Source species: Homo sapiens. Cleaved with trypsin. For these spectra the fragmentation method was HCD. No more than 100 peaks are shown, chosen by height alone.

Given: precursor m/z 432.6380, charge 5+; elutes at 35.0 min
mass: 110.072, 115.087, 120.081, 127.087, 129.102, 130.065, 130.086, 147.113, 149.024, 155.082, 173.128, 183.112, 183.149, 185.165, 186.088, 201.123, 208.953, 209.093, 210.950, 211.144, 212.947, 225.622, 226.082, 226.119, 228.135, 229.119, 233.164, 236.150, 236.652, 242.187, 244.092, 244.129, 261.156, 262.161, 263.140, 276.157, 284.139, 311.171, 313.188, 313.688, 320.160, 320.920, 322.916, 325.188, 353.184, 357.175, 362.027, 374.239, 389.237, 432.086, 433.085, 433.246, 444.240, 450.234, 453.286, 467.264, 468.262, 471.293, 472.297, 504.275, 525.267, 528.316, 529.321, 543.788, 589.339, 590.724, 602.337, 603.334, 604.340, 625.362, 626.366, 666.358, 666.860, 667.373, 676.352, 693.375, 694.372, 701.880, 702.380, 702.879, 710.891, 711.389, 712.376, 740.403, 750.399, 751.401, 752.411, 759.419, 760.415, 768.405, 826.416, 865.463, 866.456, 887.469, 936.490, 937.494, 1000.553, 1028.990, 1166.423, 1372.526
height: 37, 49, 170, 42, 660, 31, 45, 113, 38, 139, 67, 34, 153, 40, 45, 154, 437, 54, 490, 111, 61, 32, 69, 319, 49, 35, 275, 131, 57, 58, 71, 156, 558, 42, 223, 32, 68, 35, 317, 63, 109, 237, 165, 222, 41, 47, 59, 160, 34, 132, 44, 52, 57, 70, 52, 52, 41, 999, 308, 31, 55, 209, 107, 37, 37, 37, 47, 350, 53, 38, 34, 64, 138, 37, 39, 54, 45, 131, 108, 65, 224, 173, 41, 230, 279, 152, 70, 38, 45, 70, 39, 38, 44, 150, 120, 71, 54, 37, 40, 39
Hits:
1. ENLKPWKPQVEANPGPLNK, probability 75%
2. ENLKPWKPRAEANPGPLNK, probability 25%
More than one sequence is compatible with the scan.
Observed mass: 2158.154 Da
Marked peaks, taking the likeliest candidate: 129.102 (y1-H2O), 130.086 (y1-NH3), 147.113 (y1), 226.082 (b2-H2O), 236.150 (y4++), 236.652 (y4++ isotope), 244.092 (b2), 244.129 (y2-NH3), 261.156 (y2), 262.161 (y2 isotope), 313.188 (y6++), 313.688 (y6++ isotope), 325.188 (int(PQV)), 357.175 (b3), 374.239 (y3), 453.286 (y4-H2O), 467.264 (b4-H2O), 471.293 (y4), 472.297 (y4 isotope), 525.267 (int(PQVEA)), 528.316 (y5), 529.321 (y5 isotope), 602.337 (b10-NH3++), 625.362 (y6), 666.358 (b11-H2O++), 666.860 (b11-NH3++), 701.880 (b12-H2O++), 702.380 (b12-H2O++ isotope), 702.879 (b12-H2O++ 2nd isotope), 710.891 (b12++), 711.389 (b12++ isotope), 750.399 (b6-H2O), 751.401 (b6-H2O isotope), 752.411 (b6-H2O 2nd isotope), 768.405 (b6)